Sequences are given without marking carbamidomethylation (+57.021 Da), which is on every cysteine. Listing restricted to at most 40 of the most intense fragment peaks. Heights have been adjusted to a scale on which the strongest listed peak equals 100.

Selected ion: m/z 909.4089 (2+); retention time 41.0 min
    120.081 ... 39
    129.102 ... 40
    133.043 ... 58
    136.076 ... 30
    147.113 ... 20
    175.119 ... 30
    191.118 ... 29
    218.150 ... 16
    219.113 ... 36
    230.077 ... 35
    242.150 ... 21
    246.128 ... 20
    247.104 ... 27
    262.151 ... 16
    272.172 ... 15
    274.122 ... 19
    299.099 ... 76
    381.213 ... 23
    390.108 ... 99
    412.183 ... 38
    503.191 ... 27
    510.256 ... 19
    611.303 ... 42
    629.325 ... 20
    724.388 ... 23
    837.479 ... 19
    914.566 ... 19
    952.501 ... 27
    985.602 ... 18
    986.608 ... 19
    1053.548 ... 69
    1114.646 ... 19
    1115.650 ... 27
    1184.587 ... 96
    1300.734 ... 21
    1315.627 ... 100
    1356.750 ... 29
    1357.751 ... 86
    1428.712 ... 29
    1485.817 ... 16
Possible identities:
1) DNCLMMTDLLTEYAK, probability 99%
Chemical formula: C76H124N18O27S3 | Precursor error: -0.7 ppm | Matched intensity: 57% | Protein's organism: Homo sapiens | Order not shown by the fragments: D1-N2
Ions assigned: y1 (147.11); y2 (218.15); y3 (381.21); y4 (510.26); y5 (611.30); y6 (724.39); y7 (837.48); y8 (952.50); y9 (1053.55); y10 (1184.59); y11 (1315.63); y12 (1428.71); b2 (230.08); b3 (390.11); b4 (503.19); y1-H2O (129.10); internal CL-CO (246.13); internal CL (274.12); C(cam) immonium (133.04); Y immonium (136.08)
Probably mixed in: AFLQGGQEATDIALLLR (2+, m/z 908.50): y1 (175.12); b2 (219.11); y8 (914.57); y9 (985.60); y10 (1114.65); y13 (1356.75)

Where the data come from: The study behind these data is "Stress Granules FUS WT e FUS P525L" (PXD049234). Sample organism: Homo sapiens. Recorded for this sample: material: stress granule immunoprecipitate; genotype: FUS wild type; treatment: anti-GFP pull-down (GFP-G3BP1); stress: sodium arsenite 0.5 mM. Digestion enzyme: trypsin. Instrument: Orbitrap Exploris 480, HCD.